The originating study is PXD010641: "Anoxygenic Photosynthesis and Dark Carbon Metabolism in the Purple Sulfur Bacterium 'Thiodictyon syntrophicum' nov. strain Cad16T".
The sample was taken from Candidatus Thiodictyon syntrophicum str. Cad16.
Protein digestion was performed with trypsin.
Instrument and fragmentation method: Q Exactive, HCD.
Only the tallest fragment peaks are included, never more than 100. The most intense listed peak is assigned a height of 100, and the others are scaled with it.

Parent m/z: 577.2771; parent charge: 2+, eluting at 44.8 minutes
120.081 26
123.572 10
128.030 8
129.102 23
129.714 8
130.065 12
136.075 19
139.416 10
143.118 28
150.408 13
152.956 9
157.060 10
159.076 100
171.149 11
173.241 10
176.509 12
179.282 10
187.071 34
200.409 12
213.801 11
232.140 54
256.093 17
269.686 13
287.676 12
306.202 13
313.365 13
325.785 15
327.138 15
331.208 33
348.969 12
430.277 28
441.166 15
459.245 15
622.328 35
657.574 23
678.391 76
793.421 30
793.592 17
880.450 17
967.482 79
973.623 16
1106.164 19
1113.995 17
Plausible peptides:
1) DASSDTFVVGR, firm, 99%
Modifications: none | Molecular formula: C48H76N14O19 | Theoretical neutral mass: 1152.5411 Da | Precursor error: -1.3 ppm | Share of listed intensity explained: 51% | Cleavages seen: 7 of 10 | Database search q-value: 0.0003 | From protein: Poly-beta-hydroxybutyrate polymerase (THSYN_28140, A0A2K8UFX5) | Organism: Candidatus Thiodictyon | Neutral mass: 1152.540 Da
Fragment ions: 232.140 -> y2; 331.208 -> y3; 430.277 -> y4; 678.391 -> y6; 793.421 -> y7; 880.450 -> y8; 967.482 -> y9; 187.071 -> b2; 256.093 -> b3-H2O; 159.076 -> a2; 120.081 -> imm F